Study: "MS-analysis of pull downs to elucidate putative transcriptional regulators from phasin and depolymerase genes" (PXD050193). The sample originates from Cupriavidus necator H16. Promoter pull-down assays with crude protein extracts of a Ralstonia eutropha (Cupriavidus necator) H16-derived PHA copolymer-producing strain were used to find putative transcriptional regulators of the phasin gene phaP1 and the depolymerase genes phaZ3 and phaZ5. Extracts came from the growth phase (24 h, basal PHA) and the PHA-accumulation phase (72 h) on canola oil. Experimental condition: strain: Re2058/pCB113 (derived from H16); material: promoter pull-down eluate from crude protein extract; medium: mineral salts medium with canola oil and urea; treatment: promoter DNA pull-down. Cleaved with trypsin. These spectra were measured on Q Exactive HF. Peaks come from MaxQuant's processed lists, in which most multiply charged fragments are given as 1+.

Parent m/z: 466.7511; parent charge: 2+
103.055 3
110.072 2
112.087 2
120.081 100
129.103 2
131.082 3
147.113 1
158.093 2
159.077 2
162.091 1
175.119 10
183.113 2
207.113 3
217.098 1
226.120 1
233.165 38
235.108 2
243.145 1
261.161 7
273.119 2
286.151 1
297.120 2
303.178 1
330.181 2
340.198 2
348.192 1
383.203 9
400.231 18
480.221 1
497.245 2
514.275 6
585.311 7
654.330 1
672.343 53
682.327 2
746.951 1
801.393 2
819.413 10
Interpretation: LFSANPGAR
Conf.: high, 99%
Molecular formula: C41H65N13O12 | Precursor error: +0.1 ppm | Matched intensity: 92% | Bond coverage: 7 of 8 | Protein's organism: Cupriavidus necator | Neutral mass: 931.488 Da
Ion assignments: imm R-NH3 = 112.09, imm F = 120.08, int. SA-CO = 131.08, y1-NH3 = 158.09, int. SA = 159.08, y1 = 175.12, int. FS-CO = 207.11, int. FS-H2O = 217.10, int. PGA = 226.12, a2 = 233.17, int. FS = 235.11, b2 = 261.16, int. SAN = 273.12, y3-NH3 = 286.15, y3 = 303.18, b3-H2O = 330.18, b3 = 348.19, y4-NH3 = 383.20, y4 = 400.23, y5-NH3 = 497.25, y5 = 514.28, y6 = 585.31, y7-H2O = 654.33, y7 = 672.34, y8 = 819.41